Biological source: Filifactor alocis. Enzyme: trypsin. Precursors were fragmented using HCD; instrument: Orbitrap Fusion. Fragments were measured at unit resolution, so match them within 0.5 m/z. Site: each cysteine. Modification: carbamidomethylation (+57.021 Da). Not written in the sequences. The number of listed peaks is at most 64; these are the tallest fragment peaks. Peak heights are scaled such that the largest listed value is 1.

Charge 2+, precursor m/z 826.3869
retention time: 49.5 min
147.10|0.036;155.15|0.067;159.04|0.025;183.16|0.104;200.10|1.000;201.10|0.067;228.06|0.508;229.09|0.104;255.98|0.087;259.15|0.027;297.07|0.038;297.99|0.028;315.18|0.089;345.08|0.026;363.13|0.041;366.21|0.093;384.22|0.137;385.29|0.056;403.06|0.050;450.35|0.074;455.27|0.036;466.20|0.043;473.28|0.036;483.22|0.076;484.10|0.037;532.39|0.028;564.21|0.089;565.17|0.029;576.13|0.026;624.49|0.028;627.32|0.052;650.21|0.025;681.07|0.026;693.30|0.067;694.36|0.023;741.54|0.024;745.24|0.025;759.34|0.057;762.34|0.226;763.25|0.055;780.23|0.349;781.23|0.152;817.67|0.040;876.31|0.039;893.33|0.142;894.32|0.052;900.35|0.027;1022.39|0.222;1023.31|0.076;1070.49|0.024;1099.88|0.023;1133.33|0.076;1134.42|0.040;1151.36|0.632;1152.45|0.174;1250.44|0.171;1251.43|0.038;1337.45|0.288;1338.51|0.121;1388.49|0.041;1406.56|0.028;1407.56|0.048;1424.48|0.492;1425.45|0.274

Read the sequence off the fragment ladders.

The neutral mass calculated from the precursor m/z 826.3869 and charge 2+ is 1650.759 Da.

For the y series, read from the C-terminus and start from water plus a proton (19.018):
y1 147.10: +128.08 = K/Q
y3 363.13: +216.03 = possibly D + T, or E + S
y5 564.21: +201.08 = possibly N + S
y6 693.30: +129.09 = E
y7 780.23: +86.93 = S
y8 893.33: +113.10 = L/I
y9 1022.39: +129.06 = E
y10 1151.36: +128.97 = E
y11 1250.44: +99.08 = V
y12 1337.45: +87.01 = S
y13 1424.48: +87.03 = S
MH+ exceeds the last y ion by 227.29, corresponding to possibly A + R, or K/Q + V, or L/I + N

Starting from a proton (1.007), the b series reads from the N-terminus:
b2 228.06: +227.05 = possibly A + R, or K/Q + V, or L/I + N
b3 315.18: +87.12 = S
b? 759.34: +444.16 = an unresolved gap

Partial sequence: [gap 227.05]SSVEELSE[gap 201.08][gap 216.03](K/Q). Mass does not tell L from I, so L stands for either.

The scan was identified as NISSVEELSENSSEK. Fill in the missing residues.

The gap of 227.05 is NI, calculated 227.127.
The gap of 201.08 is NS, calculated 201.075.
The gap of 216.03 is SE, calculated 216.075.
Whole peptide: calculated 1650.758 Da, measured 1650.759.

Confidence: 99%
Fragment annotation:
m/z 147.10: y1
m/z 363.13: y3
m/z 564.21: y5
m/z 693.30: y6
m/z 780.23: y7
m/z 893.33: y8
m/z 1022.39: y9
m/z 1151.36: y10
m/z 576.13: y10(2+)
m/z 1250.44: y11
m/z 1337.45: y12
m/z 1424.48: y13
m/z 228.06: b2
m/z 315.18: b3
m/z 759.34: b7
m/z 345.08: y3-18
m/z 762.34: y7-18
m/z 876.31: y8-17
m/z 1133.33: y10-18
m/z 1406.56: y13-18
m/z 1407.56: y13-17
m/z 297.07: b3-18
m/z 384.22: b4-18
m/z 483.22: b5-18
m/z 1070.49: b10-18
m/z 200.10: a2
m/z 473.28: a5
m/z 565.17: y5 isotope
m/z 694.36: y6 isotope
m/z 781.23: y7 isotope
m/z 894.32: y8 isotope
m/z 1023.31: y9 isotope
m/z 1152.45: y10 isotope
m/z 1251.43: y11 isotope
m/z 1338.51: y12 isotope
m/z 1425.45: y13 isotope